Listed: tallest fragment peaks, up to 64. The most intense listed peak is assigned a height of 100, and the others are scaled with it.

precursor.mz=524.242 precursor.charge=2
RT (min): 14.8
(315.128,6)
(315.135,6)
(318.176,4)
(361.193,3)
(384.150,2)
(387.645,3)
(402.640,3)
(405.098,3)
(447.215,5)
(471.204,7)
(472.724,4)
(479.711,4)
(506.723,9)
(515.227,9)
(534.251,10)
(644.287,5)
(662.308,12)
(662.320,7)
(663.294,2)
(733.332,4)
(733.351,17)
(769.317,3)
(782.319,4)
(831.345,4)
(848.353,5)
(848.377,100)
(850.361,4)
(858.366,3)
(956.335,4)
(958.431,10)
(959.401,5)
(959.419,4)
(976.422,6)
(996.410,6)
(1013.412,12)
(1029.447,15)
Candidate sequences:
* AQDAQSEGNK, probability 99%
Modifications: none
Formula: C40H66N14O19
Theoretical neutral mass: 1046.4629 Da
Share of listed intensity explained: 65%
Backbone bonds with an ion: 7 of 9
Precursor neutral mass: 1046.469 Da
Residues whose order the peaks leave open: G8-K10
Peak identities:
(315.128,6) <b3+>
(315.135,6) <none>
(318.176,4) <y3+>
(361.193,3) <none>
(384.150,2) <none>
(387.645,3) <none>
(402.640,3) <none>
(405.098,3) <none>
(447.215,5) <y4+>
(471.204,7) <none>
(472.724,4) <none>
(479.711,4) <y9-H2O++>
(506.723,9) <none>
(515.227,9) <p-H2O++>
(534.251,10) <y5+>
(644.287,5) <y6-H2O+>
(662.308,12) <y6+>
(662.320,7) <none>
(663.294,2) <none>
(733.332,4) <none>
(733.351,17) <y7+>
(769.317,3) <b8-H2O+>
(782.319,4) <none>
(831.345,4) <y8-NH3+>
(848.353,5) <none>
(848.377,100) <y8+>
(850.361,4) <none>
(858.366,3) <none>
(956.335,4) <none>
(958.431,10) <y9-H2O+>
(959.401,5) <y9-NH3+>
(959.419,4) <none>
(976.422,6) <y9+>
(996.410,6) <none>
(1013.412,12) <none>
(1029.447,15) <none>

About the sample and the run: Enzyme: trypsin. Acquisition instrument: timsTOF HT.